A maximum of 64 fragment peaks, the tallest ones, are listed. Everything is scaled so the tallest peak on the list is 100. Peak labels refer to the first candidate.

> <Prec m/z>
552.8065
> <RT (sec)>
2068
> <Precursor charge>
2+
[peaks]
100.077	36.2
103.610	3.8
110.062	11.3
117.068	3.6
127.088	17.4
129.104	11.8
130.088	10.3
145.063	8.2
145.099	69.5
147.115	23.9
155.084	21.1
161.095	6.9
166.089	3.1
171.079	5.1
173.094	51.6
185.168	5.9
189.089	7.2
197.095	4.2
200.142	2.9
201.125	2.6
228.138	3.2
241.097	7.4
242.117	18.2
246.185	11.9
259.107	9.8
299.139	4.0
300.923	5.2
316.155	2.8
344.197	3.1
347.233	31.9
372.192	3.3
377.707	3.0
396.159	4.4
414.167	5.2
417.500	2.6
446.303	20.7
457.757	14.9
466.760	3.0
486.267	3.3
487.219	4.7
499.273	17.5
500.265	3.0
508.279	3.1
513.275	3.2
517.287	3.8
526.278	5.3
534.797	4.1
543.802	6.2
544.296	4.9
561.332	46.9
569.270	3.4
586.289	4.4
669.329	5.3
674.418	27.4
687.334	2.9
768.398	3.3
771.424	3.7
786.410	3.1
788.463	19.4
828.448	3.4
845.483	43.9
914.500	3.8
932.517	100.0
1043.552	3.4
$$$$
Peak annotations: 147.115 is y1, 246.185 is y2, 347.233 is y3, 446.303 is y4, 561.332 is y5, 674.418 is y6, 788.463 is y7, 845.483 is y8, 932.517 is y9, 466.760 is y9(2+), 517.287 is y10(2+), 173.094 is b2, 129.104 is y1-H2O, 130.088 is y1-NH3, 914.500 is y9-H2O, 457.757 is y9-H2O(2+), 508.279 is y10-H2O(2+), 155.084 is b2-H2O, 242.117 is b3-H2O, 299.139 is b4-H2O, 414.167 is b5-NH3, 145.099 is a2, 543.802 is p-H2O(2+), 544.296 is p-NH3(2+), 117.068 is SG-CO internal, 145.063 is SG internal, 161.095 is TS-CO internal, 171.079 is TS-H2O internal, 189.089 is TS internal, 200.142 is NI-CO internal, 201.125 is VT internal, 228.138 is NI internal, 241.097 is SGN-H2O internal, 259.107 is SGN internal, 316.155 is DVT internal, 372.192 is SGNI internal
Candidate: ATSGNIDVTVK (near certain, 99%)
Mods: none | Formula: C46H81N13O18 | Monoisotopic mass: 1103.5823 Da | Bond coverage: 10 of 10 | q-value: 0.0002 | Precursor neutral mass: 1103.598 Da | Stretches of unproven order: none

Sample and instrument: Sample conditions: material: bacterial cells; medium: meat simulation medium; time: exponential growth phase. Proteins were cut into peptides with trypsin. The instrument was Q Exactive HF-X, and the fragmentation method was HCD.